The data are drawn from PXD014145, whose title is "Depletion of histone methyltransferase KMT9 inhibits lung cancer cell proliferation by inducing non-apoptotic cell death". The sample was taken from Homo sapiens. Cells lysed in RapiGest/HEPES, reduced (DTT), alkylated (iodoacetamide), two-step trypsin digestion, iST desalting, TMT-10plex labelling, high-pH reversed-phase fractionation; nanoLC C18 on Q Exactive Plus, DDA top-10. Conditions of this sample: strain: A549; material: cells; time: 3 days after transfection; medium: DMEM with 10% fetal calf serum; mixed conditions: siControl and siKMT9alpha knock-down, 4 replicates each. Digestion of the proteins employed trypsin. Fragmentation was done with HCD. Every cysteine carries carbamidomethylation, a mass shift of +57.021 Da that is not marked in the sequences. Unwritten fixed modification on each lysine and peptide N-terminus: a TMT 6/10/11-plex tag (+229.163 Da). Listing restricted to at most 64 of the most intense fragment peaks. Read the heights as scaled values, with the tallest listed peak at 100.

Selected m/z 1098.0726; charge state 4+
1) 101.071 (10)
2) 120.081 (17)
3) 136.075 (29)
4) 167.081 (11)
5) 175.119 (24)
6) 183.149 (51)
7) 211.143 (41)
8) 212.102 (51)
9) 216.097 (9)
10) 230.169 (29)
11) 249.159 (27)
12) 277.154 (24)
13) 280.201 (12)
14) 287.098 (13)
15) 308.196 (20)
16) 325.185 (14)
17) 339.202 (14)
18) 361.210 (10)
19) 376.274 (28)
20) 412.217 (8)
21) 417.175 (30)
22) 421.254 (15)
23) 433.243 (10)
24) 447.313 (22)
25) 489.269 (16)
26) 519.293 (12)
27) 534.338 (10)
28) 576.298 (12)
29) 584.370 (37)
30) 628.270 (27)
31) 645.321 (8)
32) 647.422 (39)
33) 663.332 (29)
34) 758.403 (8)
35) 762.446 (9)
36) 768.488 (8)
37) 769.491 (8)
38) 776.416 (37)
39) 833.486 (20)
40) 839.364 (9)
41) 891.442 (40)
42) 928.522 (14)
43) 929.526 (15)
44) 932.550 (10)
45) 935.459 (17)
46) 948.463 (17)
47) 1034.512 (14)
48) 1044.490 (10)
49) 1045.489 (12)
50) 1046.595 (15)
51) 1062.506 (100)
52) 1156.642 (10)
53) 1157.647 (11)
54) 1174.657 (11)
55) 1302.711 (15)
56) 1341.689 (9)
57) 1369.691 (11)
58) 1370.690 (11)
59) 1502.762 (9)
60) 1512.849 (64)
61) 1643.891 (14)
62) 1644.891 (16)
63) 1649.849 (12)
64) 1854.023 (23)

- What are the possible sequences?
  MQSSIN(+0.98)GNPPLPNPFGDPNLSQPIMPIQQNVADILFVR (99%)

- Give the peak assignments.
  101.07 (Q immonium); 120.08 (F immonium); 175.12 (y1); 183.15 (int PL-CO); 211.14 (int PL); 212.10 (int NP); 216.10 (int QS); 230.17 (whole tag); 287.10 (int N(+0.98)GN); 308.20 (int PPL); 325.19 (int LPN); 339.20 (int QPI); 361.21 (b1); 412.22 (int PNLS); 417.18 (int PFGD); 421.25 (y3); 489.27 (b2); 519.29 (int PPLPN); 534.34 (y4); 576.30 (b3); 628.27 (int PNPFGD); 645.32 (b4-H2O); 647.42 (y5); 663.33 (b4); 758.40 (b5-H2O); 762.45 (y6); 776.42 (b5); 833.49 (y7); 891.44 (b6); 932.55 (y8); 948.46 (b7); 1034.51 (a8); 1044.49 (b8-H2O); 1045.49 (b8-NH3); 1046.60 (y9); 1062.51 (b8); 1156.64 (y10-H2O); 1157.65 (y10-H2O isotope); 1174.66 (y10); 1302.71 (y11); 1369.69 (b11); 1370.69 (b11 isotope); 1512.85 (y13); 1643.89 (y14); 1644.89 (y14 isotope); 1854.02 (y16)

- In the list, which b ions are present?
  b1, b2, b3, b4, b5, b6, b7, b8 and b11.

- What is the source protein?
  Ubiquitin carboxyl-terminal hydrolase 9X (USP9X, Q93008), residues 2245 to 2282.